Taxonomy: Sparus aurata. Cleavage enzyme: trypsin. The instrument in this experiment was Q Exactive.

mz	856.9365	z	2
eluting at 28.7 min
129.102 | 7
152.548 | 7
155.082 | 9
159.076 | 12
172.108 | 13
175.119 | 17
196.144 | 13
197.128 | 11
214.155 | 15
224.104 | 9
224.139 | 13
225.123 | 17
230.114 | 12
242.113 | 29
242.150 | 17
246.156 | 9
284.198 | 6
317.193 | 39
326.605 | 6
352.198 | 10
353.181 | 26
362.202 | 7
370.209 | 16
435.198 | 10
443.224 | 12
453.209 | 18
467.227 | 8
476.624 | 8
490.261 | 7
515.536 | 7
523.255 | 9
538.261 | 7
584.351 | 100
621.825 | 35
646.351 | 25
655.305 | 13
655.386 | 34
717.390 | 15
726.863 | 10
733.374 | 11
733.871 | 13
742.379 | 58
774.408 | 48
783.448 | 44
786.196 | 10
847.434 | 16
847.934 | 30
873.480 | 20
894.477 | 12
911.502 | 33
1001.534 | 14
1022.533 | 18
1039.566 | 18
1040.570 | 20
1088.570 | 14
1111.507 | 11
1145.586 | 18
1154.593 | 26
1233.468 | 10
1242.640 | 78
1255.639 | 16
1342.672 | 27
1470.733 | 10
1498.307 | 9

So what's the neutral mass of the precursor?
The calculation (m/z − 1.00728) × 2 returns 1711.858 Da.

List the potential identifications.
TGAPGSPGSGAVGAGVQGSAK, probable

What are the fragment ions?
129.102 y1-H2O; 159.076 b2; 224.104 internal-PGS-H2O; 230.114 b3; 242.113 internal-PGS; 362.202 y4; 453.209 b6-H2O; 490.261 y5; 621.825 y15++; 646.351 y7; 717.390 y8; 733.374 y18-H2O++; 733.871 y18-NH3++; 742.379 y18++; 774.408 y9; 847.934 precursor-H2O++; 873.480 y10; 1001.534 y12; 1088.570 y13; 1145.586 y14; 1242.640 y15
Another precursor seems to contribute: QLQSTDQQQAPAVAAR, 2+, precursor 856.44. Ions: 175.119 y1; 242.150 b2; 246.156 y2; 317.193 y3; 370.209 b3; 584.351 y6; 655.386 y7; 783.448 y8; 911.502 y9; 1039.566 y10; 1154.593 y11; 1255.639 y12; 1342.672 y13; 1470.733 y14